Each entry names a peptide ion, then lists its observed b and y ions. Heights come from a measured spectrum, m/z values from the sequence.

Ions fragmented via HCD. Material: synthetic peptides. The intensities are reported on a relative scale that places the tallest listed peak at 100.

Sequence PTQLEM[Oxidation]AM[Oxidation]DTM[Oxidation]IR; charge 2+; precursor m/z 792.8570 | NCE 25
Masse 175.119, Int. 27.1 <y1>
Masse 199.108, Int. 11.5 <b2>
Masse 288.203, Int. 15.0 <y2>
Masse 327.166, Int. 80.8 <b3>
Masse 435.238, Int. 14.3 <y3>
Masse 440.250, Int. 58.8 <b4>
Masse 508.714, Int. 4.6 <y8(2+)>
Masse 536.286, Int. 47.6 <y4>
Masse 569.293, Int. 51.7 <b5>
Masse 629.777, Int. 12.0 <y10(2+)>
Masse 651.313, Int. 35.3 <y5>
Masse 693.807, Int. 77.2 <y11(2+)>
Masse 716.328, Int. 26.3 <b6>
Masse 744.331, Int. 40.6 <y12(2+)>
Masse 787.365, Int. 18.1 <b7>
Masse 798.348, Int. 42.1 <y6>
Masse 869.386, Int. 63.8 <y7>
Masse 934.401, Int. 12.3 <b8>
Masse 1016.421, Int. 74.9 <y8>
Masse 1049.428, Int. 25.8 <b9>
Masse 1145.464, Int. 100.0 <y9>
Masse 1258.548, Int. 66.0 <y10>
Masse 1297.511, Int. 4.9 <b11>
Masse 1386.606, Int. 12.6 <y11>
Masse 1410.595, Int. 13.9 <b12>
Masse 1487.654, Int. 5.1 <y12>

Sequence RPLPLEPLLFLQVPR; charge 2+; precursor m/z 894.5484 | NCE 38
Masse 175.119, Int. 23.2 <y1>
Masse 254.161, Int. 12.9 <b2>
Masse 272.172, Int. 55.4 <y2>
Masse 367.245, Int. 11.0 <b3>
Masse 371.240, Int. 9.7 <y3>
Masse 402.242, Int. 16.9 <b7(2+)>
Masse 458.784, Int. 11.0 <b8(2+)>
Masse 499.299, Int. 7.9 <y4>
Masse 515.326, Int. 22.7 <b9(2+)>
Masse 541.840, Int. 2.2 <y9(2+)>
Masse 577.382, Int. 5.8 <b5>
Masse 588.861, Int. 23.8 <b10(2+)>
Masse 612.383, Int. 9.3 <y5>
Masse 645.403, Int. 5.6 <b11(2+)>
Masse 706.425, Int. 53.3 <b6>
Masse 709.432, Int. 2.8 <b12(2+)>
Masse 711.429, Int. 3.6 <y12(2+)>
Masse 758.966, Int. 2.7 <b13(2+)>
Masse 759.451, Int. 13.4 <y6>
Masse 872.535, Int. 11.4 <y7>
Masse 916.561, Int. 36.1 <b8>
Masse 985.619, Int. 4.9 <y8>
Masse 1029.646, Int. 47.7 <b9>
Masse 1082.672, Int. 100.0 <y9>
Masse 1176.714, Int. 37.4 <b10>
Masse 1211.715, Int. 14.9 <y10>
Masse 1289.798, Int. 21.9 <b11>
Masse 1324.799, Int. 7.0 <y11>
Masse 1417.857, Int. 23.7 <b12>
Masse 1421.851, Int. 57.6 <y12>
Masse 1516.925, Int. 10.5 <b13>
Masse 1534.936, Int. 18.6 <y13>
Masse 1613.978, Int. 3.5 <b14>
Masse 1631.988, Int. 48.6 <y14>

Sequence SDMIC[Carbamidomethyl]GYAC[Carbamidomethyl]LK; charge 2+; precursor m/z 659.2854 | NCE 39
Masse 147.113, Int. 61.8 <y1>
Masse 203.066, Int. 100.0 <b2>
Masse 260.197, Int. 43.0 <y2>
Masse 334.107, Int. 62.2 <b3>
Masse 420.228, Int. 95.1 <y3>
Masse 491.265, Int. 63.3 <y4>
Masse 654.328, Int. 20.1 <y5>
Masse 711.349, Int. 56.3 <y6>
Masse 871.380, Int. 81.3 <y7>
Masse 984.464, Int. 17.9 <y8>

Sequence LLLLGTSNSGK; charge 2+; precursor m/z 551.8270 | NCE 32
Masse 147.113, Int. 1.0 <y1>
Masse 204.134, Int. 2.5 <y2>
Masse 227.175, Int. 100.0 <b2>
Masse 291.166, Int. 5.9 <y3>
Masse 340.259, Int. 32.5 <b3>
Masse 382.201, Int. 1.2 <y8(2+)>
Masse 405.209, Int. 5.3 <y4>
Masse 438.743, Int. 1.7 <y9(2+)>
Masse 453.344, Int. 1.4 <b4>
Masse 492.241, Int. 9.0 <y5>
Masse 495.285, Int. 0.3 <y10(2+)>
Masse 510.365, Int. 0.2 <b5>
Masse 593.289, Int. 10.9 <y6>
Masse 650.310, Int. 90.4 <y7>
Masse 763.394, Int. 53.8 <y8>
Masse 876.479, Int. 49.1 <y9>
Masse 989.563, Int. 4.9 <y10>

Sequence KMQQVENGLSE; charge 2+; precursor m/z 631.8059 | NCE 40
Masse 148.060, Int. 80.6 <y1>
Masse 235.092, Int. 100.0 <y2>
Masse 260.143, Int. 4.8 <b2>
Masse 388.201, Int. 8.6 <b3>
Masse 458.221, Int. 10.3 <b8(2+)>
Masse 516.260, Int. 10.5 <b4>
Masse 615.328, Int. 10.9 <b5>
Masse 744.371, Int. 10.4 <b6>
Masse 858.414, Int. 3.1 <b7>
Masse 915.435, Int. 18.4 <b8>

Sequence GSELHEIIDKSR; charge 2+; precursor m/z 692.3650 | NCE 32
Masse 145.061, Int. 7.6 <b2>
Masse 175.119, Int. 14.2 <y1>
Masse 262.151, Int. 10.2 <y2>
Masse 274.103, Int. 31.3 <b3>
Masse 387.187, Int. 6.9 <b4>
Masse 390.246, Int. 68.7 <y3>
Masse 499.275, Int. 93.2 <y8(2+)>
Masse 505.273, Int. 23.1 <y4>
Masse 524.246, Int. 32.3 <b5>
Masse 555.817, Int. 36.0 <y9(2+)>
Masse 618.357, Int. 39.3 <y5>
Masse 620.338, Int. 11.5 <y10(2+)>
Masse 653.289, Int. 40.6 <b6>
Masse 663.854, Int. 7.2 <y11(2+)>
Masse 731.441, Int. 71.7 <y6>
Masse 766.373, Int. 19.0 <b7>
Masse 860.484, Int. 100.0 <y7>
Masse 879.457, Int. 9.1 <b8>
Masse 994.484, Int. 16.5 <b9>
Masse 997.543, Int. 80.0 <y8>
Masse 1110.627, Int. 7.5 <y9>
Masse 1209.611, Int. 1.1 <b11>
Masse 1239.669, Int. 1.1 <y10>

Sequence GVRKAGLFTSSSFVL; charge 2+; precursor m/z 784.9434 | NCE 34
Masse 132.102, Int. 23.1 <y1>
Masse 157.097, Int. 17.4 <b2>
Masse 231.170, Int. 97.3 <y2>
Masse 313.198, Int. 52.0 <b3>
Masse 378.239, Int. 6.5 <y3>
Masse 415.256, Int. 35.1 <b8(2+)>
Masse 441.293, Int. 20.7 <b4>
Masse 465.780, Int. 38.5 <b9(2+)>
Masse 509.296, Int. 67.1 <b10(2+)>
Masse 512.330, Int. 21.8 <b5>
Masse 552.812, Int. 40.7 <b11(2+)>
Masse 596.328, Int. 76.7 <b12(2+)>
Masse 628.848, Int. 9.5 <y12(2+)>
Masse 669.862, Int. 47.8 <b13(2+)>
Masse 682.436, Int. 77.4 <b7>
Masse 719.396, Int. 27.5 <b14(2+)>
Masse 829.504, Int. 100.0 <b8>
Masse 930.552, Int. 50.3 <b9>
Masse 1017.584, Int. 28.8 <b10>
Masse 1057.556, Int. 19.7 <y10>
Masse 1104.616, Int. 20.9 <b11>
Masse 1191.648, Int. 52.6 <b12>
Masse 1338.716, Int. 60.8 <b13>

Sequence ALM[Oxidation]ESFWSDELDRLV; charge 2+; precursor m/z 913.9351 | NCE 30
Masse 185.128, Int. 13.6 <b2>
Masse 231.170, Int. 6.0 <y2>
Masse 332.164, Int. 28.4 <b3>
Masse 387.271, Int. 28.3 <y3>
Masse 461.206, Int. 16.2 <b4>
Masse 502.298, Int. 17.5 <y4>
Masse 548.238, Int. 15.7 <b5>
Masse 615.382, Int. 15.9 <y5>
Masse 695.307, Int. 6.5 <b6>
Masse 744.425, Int. 29.4 <y6>
Masse 859.452, Int. 24.3 <y7>
Masse 881.386, Int. 8.3 <b7>
Masse 946.484, Int. 89.3 <y8>
Masse 1132.563, Int. 100.0 <y9>
Masse 1279.632, Int. 51.9 <y10>
Masse 1366.664, Int. 39.0 <y11>
Masse 1495.706, Int. 32.4 <y12>

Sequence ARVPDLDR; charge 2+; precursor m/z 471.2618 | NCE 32
Masse 175.119, Int. 100.0 <y1>
Masse 212.637, Int. 0.4 <b4(2+)>
Masse 228.146, Int. 24.6 <b2>
Masse 270.150, Int. 0.9 <b5(2+)>
Masse 290.146, Int. 2.9 <y2>
Masse 308.158, Int. 12.2 <y5(2+)>
Masse 326.692, Int. 0.5 <b6(2+)>
Masse 327.214, Int. 12.3 <b3>
Masse 357.693, Int. 3.1 <y6(2+)>
Masse 384.206, Int. 1.2 <b7(2+)>
Masse 403.230, Int. 77.3 <y3>
Masse 435.743, Int. 4.0 <y7(2+)>
Masse 518.257, Int. 6.6 <y4>
Masse 539.294, Int. 92.0 <b5>
Masse 615.310, Int. 66.1 <y5>
Masse 652.378, Int. 12.1 <b6>
Masse 714.378, Int. 33.5 <y6>
Masse 767.405, Int. 56.9 <b7>

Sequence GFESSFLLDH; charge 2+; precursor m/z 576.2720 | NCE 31
Masse 156.077, Int. 52.7 <y1>
Masse 205.097, Int. 100.0 <b2>
Masse 271.104, Int. 72.8 <y2>
Masse 322.674, Int. 2.8 <y5(2+)>
Masse 334.140, Int. 17.2 <b3>
Masse 384.188, Int. 59.8 <y3>
Masse 409.706, Int. 0.5 <y7(2+)>
Masse 421.172, Int. 4.4 <b4>
Masse 474.227, Int. 0.7 <y8(2+)>
Masse 497.272, Int. 44.4 <y4>
Masse 508.204, Int. 1.6 <b5>
Masse 644.340, Int. 33.0 <y5>
Masse 655.272, Int. 0.7 <b6>
Masse 731.372, Int. 37.1 <y6>
Masse 818.404, Int. 79.6 <y7>
Masse 947.447, Int. 52.9 <y8>

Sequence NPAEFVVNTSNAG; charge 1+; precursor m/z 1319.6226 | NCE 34
Masse 212.103, Int. 52.0 <b2>
Masse 283.140, Int. 37.4 <b3>
Masse 412.183, Int. 100.0 <b4>
Masse 559.251, Int. 95.7 <b5>
Masse 658.320, Int. 77.1 <b6>

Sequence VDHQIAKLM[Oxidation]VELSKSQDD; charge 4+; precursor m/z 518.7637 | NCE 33
Masse 134.045, Int. 100.0 <y1>
Masse 215.103, Int. 5.9 <b2>
Masse 249.072, Int. 21.9 <y2>
Masse 297.156, Int. 2.9 <b5(2+)>
Masse 351.523, Int. 9.3 <b9(3+)>
Masse 352.162, Int. 25.6 <b3>
Masse 377.130, Int. 5.2 <y3>
Masse 453.264, Int. 18.2 <b8(2+)>
Masse 464.162, Int. 10.1 <y4>
Masse 470.238, Int. 9.0 <y12(3+)>
Masse 480.220, Int. 31.2 <b4>
Masse 526.781, Int. 64.2 <b9(2+)>
Masse 576.316, Int. 45.5 <b10(2+)>
Masse 592.257, Int. 25.0 <y5>
Masse 593.304, Int. 28.8 <b5>
Masse 640.837, Int. 19.0 <b11(2+)>
Masse 647.003, Int. 13.3 <b17(3+)>
Masse 658.326, Int. 12.8 <y17(3+)>
Masse 664.341, Int. 31.6 <b6>
Masse 679.289, Int. 67.1 <y6>
Masse 740.372, Int. 11.9 <y13(2+)>
Masse 792.373, Int. 38.8 <y7>

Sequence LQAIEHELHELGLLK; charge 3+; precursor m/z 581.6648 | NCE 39
Masse 147.113, Int. 100.0 <y1>
Masse 242.150, Int. 94.8 <b2>
Masse 260.197, Int. 74.1 <y2>
Masse 313.187, Int. 41.2 <b3>
Masse 373.281, Int. 11.7 <y3>
Masse 405.248, Int. 9.4 <y7(2+)>
Masse 430.302, Int. 37.4 <y4>
Masse 461.790, Int. 3.0 <y8(2+)>
Masse 543.386, Int. 41.8 <y5>
Masse 594.840, Int. 32.6 <y10(2+)>
Masse 600.804, Int. 8.3 <b10(2+)>
Masse 659.362, Int. 13.9 <y11(2+)>
Masse 672.429, Int. 35.8 <y6>
Masse 685.857, Int. 10.9 <b12(2+)>
Masse 715.904, Int. 8.7 <y12(2+)>
Masse 751.422, Int. 22.6 <y13(2+)>
Masse 809.488, Int. 48.5 <y7>
Masse 821.415, Int. 7.2 <b7>
Masse 922.572, Int. 37.6 <y8>
Masse 934.499, Int. 8.4 <b8>
Masse 1051.615, Int. 29.2 <y9>
Masse 1188.674, Int. 15.2 <y10>
Masse 1317.716, Int. 8.1 <y11>

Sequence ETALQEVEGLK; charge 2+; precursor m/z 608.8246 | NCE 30
Masse 147.113, Int. 28.3 <y1>
Masse 231.098, Int. 16.3 <b2>
Masse 260.197, Int. 6.5 <y2>
Masse 302.135, Int. 27.8 <b3>
Masse 317.218, Int. 26.7 <y3>
Masse 401.719, Int. 6.5 <y7(2+)>
Masse 446.261, Int. 27.4 <y4>
Masse 458.261, Int. 12.0 <y8(2+)>
Masse 544.303, Int. 4.1 <y10(2+)>
Masse 545.329, Int. 28.0 <y5>
Masse 674.372, Int. 67.3 <y6>
Masse 771.388, Int. 4.1 <b7>
Masse 802.430, Int. 100.0 <y7>
Masse 915.515, Int. 42.2 <y8>
Masse 986.552, Int. 41.6 <y9>